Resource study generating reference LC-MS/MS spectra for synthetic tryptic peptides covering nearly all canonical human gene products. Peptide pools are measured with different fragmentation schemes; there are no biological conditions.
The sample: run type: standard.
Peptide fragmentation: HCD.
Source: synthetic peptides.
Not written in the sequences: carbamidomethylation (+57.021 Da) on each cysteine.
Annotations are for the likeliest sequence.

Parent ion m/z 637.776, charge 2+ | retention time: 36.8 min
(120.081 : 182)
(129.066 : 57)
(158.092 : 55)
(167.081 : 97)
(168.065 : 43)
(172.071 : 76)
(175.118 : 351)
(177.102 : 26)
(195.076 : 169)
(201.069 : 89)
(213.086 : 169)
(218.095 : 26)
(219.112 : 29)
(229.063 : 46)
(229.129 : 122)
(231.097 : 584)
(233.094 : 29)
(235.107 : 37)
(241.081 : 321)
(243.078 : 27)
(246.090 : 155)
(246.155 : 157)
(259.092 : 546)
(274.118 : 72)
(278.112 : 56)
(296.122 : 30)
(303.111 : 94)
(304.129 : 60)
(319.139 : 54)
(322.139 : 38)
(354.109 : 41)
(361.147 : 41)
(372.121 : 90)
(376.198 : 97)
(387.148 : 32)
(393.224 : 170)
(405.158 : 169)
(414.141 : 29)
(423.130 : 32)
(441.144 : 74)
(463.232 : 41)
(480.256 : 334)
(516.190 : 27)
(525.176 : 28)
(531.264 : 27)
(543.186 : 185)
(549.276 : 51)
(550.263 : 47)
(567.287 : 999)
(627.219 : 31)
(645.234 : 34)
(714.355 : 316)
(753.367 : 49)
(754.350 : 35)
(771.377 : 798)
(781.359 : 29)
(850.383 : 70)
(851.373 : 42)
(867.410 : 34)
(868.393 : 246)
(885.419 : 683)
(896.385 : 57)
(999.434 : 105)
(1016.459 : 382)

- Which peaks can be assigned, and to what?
  * 175.12 = y1
* 246.16 = y2
* 393.22 = y3
* 480.26 = y4
* 567.29 = y5
* 714.36 = y6
* 771.38 = y7
* 885.42 = y8
* 1016.46 = y9
* 259.09 = b2
* 158.09 = y1-NH3
* 229.13 = y2-NH3
* 376.20 = y3-NH3
* 463.23 = y4-NH3
* 549.28 = y5-H2O
* 550.26 = y5-NH3
* 753.37 = y7-H2O
* 754.35 = y7-NH3
* 867.41 = y8-H2O
* 868.39 = y8-NH3
* 999.43 = y9-NH3
* 241.08 = b2-H2O
* 372.12 = b3-H2O
* 543.19 = b5-H2O
* 231.10 = a2
* 172.07 = int NG
* 218.10 = int MN-CO
* 219.11 = int FA
* 235.11 = int FS
* 246.09 = int MN
* 303.11 = int MNG
* 304.13 = int FSS-H2O
* 319.14 = int NGF
* 322.14 = int FSS
* 120.08 = immonium F

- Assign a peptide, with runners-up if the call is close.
  EEMNGFSSFAR
Posterior probability: 99%

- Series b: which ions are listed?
  b2.

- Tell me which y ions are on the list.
  y1, y2, y3, y4, y5, y6, y7, y8 and y9.

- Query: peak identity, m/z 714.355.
  m/z 714.355 = y6; the last 6 residues (FSSFAR), charge 1+.

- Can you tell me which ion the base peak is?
  At m/z 567.287 the ion is y5, which denotes the last 5 residues (SSFAR), charge 1+.